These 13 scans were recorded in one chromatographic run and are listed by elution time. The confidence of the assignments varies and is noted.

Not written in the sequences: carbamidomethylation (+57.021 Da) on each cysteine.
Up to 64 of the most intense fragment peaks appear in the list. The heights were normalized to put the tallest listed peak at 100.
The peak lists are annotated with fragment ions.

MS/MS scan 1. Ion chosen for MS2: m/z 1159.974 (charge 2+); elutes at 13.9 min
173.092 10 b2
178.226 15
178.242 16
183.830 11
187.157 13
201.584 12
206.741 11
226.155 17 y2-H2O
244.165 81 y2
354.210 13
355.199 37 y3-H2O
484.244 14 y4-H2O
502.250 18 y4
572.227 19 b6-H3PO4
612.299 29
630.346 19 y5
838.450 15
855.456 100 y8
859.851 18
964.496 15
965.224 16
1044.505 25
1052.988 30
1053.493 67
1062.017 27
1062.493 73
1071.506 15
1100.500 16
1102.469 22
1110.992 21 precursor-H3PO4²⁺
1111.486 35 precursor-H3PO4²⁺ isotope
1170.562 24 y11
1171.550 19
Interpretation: ATTDNS(ph)PSS(ph)KAEDGPAKEEPK
Chance of being right: 30%
Not ruled out: ATTDNS(ph)PS(ph)SKAEDGPAKEEPK 25%; ATT(ph)DNSPS(ph)SKAEDGPAKEEPK 15%; ATTDNSPS(ph)S(ph)KAEDGPAKEEPK 10%
The peaks do not settle the modification site.

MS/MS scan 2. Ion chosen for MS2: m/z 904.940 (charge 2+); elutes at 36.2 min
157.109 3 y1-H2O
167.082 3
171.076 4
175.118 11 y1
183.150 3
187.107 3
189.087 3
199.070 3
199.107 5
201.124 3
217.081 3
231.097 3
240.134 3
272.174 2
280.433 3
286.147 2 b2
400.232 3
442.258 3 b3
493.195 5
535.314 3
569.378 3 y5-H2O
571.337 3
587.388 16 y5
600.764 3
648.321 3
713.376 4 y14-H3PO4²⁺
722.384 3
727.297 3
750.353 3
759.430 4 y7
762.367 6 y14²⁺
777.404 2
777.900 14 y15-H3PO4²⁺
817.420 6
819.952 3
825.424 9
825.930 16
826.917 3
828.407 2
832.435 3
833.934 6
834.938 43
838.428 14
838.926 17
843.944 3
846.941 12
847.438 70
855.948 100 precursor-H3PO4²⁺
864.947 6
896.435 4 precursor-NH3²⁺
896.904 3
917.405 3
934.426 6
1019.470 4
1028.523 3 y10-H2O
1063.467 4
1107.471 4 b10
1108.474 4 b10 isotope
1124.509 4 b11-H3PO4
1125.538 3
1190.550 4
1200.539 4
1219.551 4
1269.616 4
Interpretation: RERPGS(ph)TGEGDLVSLR
Chance of being right: 45%
Not ruled out: RERPGST(ph)GEGDLVSLR 45%
The peaks do not settle the modification site.

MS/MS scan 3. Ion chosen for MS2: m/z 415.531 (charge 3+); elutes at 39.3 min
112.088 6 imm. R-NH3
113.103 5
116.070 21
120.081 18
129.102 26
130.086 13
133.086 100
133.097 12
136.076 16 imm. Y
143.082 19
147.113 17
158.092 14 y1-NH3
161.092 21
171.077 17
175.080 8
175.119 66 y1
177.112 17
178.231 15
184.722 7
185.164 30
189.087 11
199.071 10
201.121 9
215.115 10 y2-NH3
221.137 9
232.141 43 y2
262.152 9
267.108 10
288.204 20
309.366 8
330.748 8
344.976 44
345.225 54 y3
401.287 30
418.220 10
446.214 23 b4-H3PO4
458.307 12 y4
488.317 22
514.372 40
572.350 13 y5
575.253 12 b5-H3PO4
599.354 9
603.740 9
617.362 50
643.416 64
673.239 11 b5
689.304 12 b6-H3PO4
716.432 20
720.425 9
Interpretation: GRS(ph)YENLLGR
Chance of being right: 99%
Theoretical neutral mass: 1243.5711 Da

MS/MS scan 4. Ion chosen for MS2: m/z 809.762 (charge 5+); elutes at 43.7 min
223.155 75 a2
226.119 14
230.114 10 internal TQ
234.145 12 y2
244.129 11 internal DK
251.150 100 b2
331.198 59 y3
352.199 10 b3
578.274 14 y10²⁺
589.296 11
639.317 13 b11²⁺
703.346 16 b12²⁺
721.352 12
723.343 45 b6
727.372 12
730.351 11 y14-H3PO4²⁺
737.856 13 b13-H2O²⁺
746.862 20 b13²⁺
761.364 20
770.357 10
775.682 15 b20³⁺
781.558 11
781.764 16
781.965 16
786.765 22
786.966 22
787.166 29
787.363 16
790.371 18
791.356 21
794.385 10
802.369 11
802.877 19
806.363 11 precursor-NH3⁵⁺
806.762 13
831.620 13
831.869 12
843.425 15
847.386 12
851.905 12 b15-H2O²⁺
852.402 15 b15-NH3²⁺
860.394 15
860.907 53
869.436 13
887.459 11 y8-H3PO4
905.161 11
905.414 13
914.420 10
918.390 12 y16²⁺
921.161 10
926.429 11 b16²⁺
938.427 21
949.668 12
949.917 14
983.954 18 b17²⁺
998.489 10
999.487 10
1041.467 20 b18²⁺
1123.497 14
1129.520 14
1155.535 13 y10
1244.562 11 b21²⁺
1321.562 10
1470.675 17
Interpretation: HLTQQDTRPAEQSLDMDDKDYSEADGLSERTT(ph)PSK
Chance of being right: 60%
Not ruled out: HLTQQDTRPAEQSLDMDDKDYSEADGLS(ph)ERTTPSK 20%; HLTQQDTRPAEQSLDMDDKDYSEADGLSERT(ph)TPSK 20%
The peaks do not settle the modification site.

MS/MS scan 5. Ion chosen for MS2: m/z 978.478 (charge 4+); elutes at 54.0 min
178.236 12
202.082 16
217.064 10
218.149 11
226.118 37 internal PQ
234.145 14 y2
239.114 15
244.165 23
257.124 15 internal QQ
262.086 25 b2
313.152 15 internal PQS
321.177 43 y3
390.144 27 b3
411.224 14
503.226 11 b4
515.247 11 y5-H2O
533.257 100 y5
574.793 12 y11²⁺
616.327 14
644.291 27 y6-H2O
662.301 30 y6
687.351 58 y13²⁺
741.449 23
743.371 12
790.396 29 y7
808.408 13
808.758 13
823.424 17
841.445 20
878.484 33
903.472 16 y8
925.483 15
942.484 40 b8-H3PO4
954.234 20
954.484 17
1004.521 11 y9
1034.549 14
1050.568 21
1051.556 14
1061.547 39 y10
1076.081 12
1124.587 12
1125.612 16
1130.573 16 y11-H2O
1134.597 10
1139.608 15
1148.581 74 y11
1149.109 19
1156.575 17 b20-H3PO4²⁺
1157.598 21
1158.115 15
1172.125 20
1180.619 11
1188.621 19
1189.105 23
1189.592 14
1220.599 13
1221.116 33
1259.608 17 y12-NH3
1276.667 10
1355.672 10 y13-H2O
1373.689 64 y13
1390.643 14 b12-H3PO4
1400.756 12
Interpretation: M(ox)NQLLSRT(ph)PALS(ph)PQRPLTTQQPQSGTLKEPDSSK
Chance of being right: 45%
Not ruled out: M(ox)NQLLS(ph)RTPALS(ph)PQRPLTTQQPQSGTLKEPDSSK 30%
The peaks do not settle the modification site.

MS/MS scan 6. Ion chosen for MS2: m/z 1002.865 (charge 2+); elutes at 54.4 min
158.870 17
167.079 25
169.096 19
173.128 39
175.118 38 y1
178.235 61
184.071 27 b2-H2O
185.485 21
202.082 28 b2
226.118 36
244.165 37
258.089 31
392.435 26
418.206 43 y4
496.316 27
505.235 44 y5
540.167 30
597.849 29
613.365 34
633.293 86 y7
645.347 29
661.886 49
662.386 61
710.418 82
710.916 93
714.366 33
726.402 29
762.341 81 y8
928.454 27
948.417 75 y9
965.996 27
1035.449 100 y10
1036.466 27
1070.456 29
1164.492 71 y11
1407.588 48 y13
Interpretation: NSNS(ph)DGWESWEGASGEGR
Chance of being right: 65%
Not ruled out: NS(ph)NSDGWESWEGASGEGR 20%
The peaks do not settle the modification site.

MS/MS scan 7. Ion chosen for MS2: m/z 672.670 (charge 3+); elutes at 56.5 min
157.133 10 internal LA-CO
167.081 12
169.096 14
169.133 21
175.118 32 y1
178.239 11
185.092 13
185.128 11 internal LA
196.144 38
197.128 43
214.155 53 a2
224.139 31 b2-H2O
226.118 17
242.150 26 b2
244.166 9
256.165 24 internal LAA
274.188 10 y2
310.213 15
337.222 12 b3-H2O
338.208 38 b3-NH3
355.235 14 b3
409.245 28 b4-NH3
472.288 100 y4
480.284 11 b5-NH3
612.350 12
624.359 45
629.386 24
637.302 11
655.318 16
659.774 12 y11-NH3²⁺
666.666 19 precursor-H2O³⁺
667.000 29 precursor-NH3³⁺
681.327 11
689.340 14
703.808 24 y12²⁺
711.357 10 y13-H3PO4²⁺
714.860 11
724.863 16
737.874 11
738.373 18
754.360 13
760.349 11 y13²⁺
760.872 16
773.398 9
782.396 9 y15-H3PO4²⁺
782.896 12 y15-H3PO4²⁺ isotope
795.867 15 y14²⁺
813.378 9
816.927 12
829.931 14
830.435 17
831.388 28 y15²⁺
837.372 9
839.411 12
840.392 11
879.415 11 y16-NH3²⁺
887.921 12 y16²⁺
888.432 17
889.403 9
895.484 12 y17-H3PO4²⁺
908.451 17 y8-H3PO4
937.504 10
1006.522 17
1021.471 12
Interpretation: QLLAALAQSNHDTT(ph)PTVR
Chance of being right: 55%
Not ruled out: QLLAALAQSNHDT(ph)TPTVR 40%
The peaks do not settle the modification site.

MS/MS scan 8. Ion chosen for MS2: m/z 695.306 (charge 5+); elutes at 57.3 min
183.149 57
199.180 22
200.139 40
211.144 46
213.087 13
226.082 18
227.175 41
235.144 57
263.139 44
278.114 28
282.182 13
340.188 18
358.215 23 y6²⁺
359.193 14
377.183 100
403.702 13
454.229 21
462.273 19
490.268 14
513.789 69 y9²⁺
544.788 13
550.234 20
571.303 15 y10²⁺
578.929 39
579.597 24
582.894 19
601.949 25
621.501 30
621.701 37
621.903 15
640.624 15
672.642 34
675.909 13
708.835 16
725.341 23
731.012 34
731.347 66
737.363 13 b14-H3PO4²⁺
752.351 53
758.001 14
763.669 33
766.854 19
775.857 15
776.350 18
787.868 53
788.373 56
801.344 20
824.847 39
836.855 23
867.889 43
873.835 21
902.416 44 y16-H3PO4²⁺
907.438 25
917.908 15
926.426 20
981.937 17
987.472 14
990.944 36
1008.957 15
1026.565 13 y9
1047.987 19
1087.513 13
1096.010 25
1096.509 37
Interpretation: SSS(ph)PTSHWKPLAPDPS(ph)DDEHDPVDSISRPR
Chance of being right: 30%
Not ruled out: SS(ph)SPTSHWKPLAPDPS(ph)DDEHDPVDSISRPR 10%; SSSPTS(ph)HWKPLAPDPS(ph)DDEHDPVDSISRPR 5%; S(ph)SSPTSHWKPLAPDPS(ph)DDEHDPVDSISRPR 5%
The peaks do not settle the modification site.

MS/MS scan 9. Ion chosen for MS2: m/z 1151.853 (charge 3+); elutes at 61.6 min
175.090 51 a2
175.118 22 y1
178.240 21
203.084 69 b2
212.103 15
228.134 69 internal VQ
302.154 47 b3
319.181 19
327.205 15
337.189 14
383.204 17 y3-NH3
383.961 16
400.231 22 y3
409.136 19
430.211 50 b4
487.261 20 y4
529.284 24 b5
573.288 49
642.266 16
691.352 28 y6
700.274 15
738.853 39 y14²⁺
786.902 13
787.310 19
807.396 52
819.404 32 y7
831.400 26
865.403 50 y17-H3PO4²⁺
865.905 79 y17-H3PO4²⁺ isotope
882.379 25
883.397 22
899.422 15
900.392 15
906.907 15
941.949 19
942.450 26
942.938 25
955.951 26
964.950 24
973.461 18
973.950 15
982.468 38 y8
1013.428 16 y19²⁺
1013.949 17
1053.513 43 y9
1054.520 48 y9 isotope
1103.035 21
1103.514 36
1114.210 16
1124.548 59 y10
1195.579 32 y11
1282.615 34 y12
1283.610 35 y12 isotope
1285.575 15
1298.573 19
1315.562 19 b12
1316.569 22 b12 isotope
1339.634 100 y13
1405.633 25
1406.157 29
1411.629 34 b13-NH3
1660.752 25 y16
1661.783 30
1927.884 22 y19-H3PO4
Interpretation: AMVQVSDQTMHSIPTS(ph)PSHGSAAAYQGFSPQR
Chance of being right: 85%
Theoretical neutral mass: 3452.5279 Da

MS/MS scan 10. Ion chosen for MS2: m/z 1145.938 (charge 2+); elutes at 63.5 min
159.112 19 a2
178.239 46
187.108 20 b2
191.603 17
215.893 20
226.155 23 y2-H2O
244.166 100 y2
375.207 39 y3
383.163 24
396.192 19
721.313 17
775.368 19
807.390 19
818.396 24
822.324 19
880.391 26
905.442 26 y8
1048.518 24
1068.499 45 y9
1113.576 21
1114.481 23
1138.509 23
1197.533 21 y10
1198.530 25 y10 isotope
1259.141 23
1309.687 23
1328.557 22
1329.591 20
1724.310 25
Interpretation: SVAS(ph)NQS(ph)EMEYSSLQDMPK
Chance of being right: 80%
Not ruled out: S(ph)VASNQS(ph)EMEYSSLQDMPK 5%
The peaks do not settle the modification site.

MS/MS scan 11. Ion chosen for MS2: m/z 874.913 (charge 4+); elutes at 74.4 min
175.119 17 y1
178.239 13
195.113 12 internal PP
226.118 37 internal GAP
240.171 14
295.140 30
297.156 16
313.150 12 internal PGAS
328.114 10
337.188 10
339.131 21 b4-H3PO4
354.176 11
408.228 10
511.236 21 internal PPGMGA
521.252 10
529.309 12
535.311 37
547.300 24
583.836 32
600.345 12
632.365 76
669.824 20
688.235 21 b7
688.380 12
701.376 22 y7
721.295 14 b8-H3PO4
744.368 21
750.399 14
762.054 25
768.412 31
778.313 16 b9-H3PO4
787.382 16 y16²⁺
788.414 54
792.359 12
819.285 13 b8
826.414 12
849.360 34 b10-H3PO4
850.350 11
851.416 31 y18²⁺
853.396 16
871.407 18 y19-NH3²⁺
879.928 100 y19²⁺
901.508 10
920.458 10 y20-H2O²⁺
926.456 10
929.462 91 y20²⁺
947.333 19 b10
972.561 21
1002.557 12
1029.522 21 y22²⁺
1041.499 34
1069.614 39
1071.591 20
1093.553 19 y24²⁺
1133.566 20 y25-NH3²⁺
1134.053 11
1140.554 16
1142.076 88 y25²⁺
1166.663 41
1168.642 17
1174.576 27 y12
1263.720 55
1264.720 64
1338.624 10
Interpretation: (pyro)-QSGT(ph)PPGMGAPGIPGASIVGGAGGREPSTTSGGGQLNR
Chance of being right: 60%
Not ruled out: (pyro)-QS(ph)GTPPGMGAPGIPGASIVGGAGGREPSTTSGGGQLNR 30%
The peaks do not settle the modification site.

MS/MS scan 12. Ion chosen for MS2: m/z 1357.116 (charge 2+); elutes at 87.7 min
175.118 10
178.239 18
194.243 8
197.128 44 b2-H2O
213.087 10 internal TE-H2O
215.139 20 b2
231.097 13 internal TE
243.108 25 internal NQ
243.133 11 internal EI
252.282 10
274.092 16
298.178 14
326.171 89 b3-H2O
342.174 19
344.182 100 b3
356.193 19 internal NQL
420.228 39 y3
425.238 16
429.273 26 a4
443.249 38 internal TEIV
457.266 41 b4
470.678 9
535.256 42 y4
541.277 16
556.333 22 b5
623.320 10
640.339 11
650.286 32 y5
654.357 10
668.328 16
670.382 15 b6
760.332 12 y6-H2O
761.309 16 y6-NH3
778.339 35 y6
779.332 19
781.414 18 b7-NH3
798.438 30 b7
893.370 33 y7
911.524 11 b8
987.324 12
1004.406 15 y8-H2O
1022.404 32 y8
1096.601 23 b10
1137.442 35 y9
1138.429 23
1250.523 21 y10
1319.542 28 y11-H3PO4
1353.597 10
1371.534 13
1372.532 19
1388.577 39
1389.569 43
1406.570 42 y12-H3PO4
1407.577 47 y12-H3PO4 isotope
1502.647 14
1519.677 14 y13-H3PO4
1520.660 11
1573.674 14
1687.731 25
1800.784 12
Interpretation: ITEIVNQLNALSS(ph)LDEDQDDCIK
Chance of being right: 90%
Not ruled out: ITEIVNQLNALS(ph)SLDEDQDDCIK 10%
The peaks do not settle the modification site.
Theoretical neutral mass: 2712.2201 Da

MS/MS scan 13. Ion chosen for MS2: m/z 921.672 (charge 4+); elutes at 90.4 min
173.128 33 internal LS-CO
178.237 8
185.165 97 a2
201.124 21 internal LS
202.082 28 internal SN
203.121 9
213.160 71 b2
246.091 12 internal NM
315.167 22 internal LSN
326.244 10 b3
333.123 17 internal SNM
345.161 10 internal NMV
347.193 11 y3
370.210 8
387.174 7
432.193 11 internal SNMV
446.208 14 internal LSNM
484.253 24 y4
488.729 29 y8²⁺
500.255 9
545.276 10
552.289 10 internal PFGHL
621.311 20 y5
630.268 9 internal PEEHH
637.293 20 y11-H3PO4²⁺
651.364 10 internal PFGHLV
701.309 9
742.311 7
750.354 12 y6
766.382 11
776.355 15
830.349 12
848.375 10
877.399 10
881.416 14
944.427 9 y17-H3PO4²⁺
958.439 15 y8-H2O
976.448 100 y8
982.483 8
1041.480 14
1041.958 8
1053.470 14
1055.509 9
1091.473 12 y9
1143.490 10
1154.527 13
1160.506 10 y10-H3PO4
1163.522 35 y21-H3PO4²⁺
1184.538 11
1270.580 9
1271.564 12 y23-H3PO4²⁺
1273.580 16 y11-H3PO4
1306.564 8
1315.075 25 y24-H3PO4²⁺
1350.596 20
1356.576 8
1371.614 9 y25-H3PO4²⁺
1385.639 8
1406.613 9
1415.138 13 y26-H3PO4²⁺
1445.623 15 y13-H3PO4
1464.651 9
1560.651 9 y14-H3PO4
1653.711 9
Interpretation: VILSNMVSISSEPFGHLVDDGDIS(ph)DPEEHHAEK
Chance of being right: 99%
Theoretical neutral mass: 3682.6498 Da

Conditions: The biological material was derived from Mus musculus. The sample: strain: C57; material: sensorimotor cortex homogenate; treatment: alpha-synuclein preformed fibrils; time: 3 months post-injection; extract: phosphopeptide enrichment (PolyMAC). Protease for the digest: trypsin. Run on Orbitrap Fusion Lumos, fragmented with HCD.